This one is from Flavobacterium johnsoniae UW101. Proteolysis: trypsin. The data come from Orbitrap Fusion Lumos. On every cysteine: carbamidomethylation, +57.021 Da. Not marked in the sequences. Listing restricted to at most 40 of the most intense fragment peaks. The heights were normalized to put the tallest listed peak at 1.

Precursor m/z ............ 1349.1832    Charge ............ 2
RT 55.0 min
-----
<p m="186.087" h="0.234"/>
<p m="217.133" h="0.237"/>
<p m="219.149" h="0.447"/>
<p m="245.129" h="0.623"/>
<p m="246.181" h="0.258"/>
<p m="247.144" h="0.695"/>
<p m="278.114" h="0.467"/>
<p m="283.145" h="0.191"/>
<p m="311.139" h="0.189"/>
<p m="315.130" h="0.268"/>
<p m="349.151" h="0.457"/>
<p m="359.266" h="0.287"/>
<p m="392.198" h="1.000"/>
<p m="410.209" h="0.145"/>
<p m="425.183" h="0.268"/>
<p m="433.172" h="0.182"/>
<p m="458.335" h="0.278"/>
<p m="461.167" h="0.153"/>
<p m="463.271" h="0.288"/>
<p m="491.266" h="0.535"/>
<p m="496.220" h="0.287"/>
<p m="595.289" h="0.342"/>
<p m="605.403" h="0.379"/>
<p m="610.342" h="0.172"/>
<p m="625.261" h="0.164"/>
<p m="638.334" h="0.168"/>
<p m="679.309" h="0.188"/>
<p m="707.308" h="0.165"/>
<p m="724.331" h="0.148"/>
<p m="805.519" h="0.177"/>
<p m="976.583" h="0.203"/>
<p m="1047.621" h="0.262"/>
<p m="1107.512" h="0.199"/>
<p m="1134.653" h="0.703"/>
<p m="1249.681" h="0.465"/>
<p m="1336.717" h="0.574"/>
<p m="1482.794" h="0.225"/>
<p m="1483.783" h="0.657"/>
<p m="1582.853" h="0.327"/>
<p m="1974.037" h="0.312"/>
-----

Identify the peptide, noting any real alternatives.
VFYNAEPFFVFSN[Deamidated]SAGNSLFVIVK (99%)

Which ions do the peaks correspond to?
186.087 int NA, 217.133 int PF-CO, 219.149 a2, 245.129 int PF, 246.181 y2, 247.144 b2, 278.114 int YN, 283.145 int FY-CO, 311.139 int FY, 315.130 int NAE, 349.151 int YNA, 359.266 y3, 392.198 b3-H2O, 410.209 b3, 425.183 int FYN, 458.335 y4, 491.266 int PFFV, 496.220 int FYNA, 595.289 b5, 605.403 y5, 638.334 int PFFVF, 707.308 b6-NH3, 724.331 b6, 805.519 y7, 976.583 y9, 1047.621 y10, 1134.653 y11, 1249.681 y12, 1336.717 y13, 1483.783 y14, 1582.853 y15, 1974.037 y18

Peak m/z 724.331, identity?
Ion b6 is the peak at m/z 724.331: the first 6 residues (VFYNAE), charge 1+.